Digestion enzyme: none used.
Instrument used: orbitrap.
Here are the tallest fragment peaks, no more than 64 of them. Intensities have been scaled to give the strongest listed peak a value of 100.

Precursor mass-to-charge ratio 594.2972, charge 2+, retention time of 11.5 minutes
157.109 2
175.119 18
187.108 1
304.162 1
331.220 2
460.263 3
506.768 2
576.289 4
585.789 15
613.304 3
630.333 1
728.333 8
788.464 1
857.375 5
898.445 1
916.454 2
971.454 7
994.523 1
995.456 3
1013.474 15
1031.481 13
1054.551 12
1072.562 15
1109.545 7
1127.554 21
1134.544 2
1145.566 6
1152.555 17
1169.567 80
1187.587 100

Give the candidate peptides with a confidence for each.
DVGGQRDERR
Conf.: 0.99

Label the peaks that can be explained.
157.109 y1-H2O
175.119 y1
187.108 a2
331.220 y2
460.263 y3
585.789 precursor-NH3^2+
613.304 b6
728.333 b7
857.375 b8
995.456 b9-H2O
1013.474 b9
1054.551 y9-H2O
1072.562 y9
1187.587 precursor

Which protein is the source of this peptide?
Guanine nucleotide-binding protein G(s) subunit alpha isoforms short (GNAS, P63092), residues 223 to 232 (other genes whose proteins hold it: 1).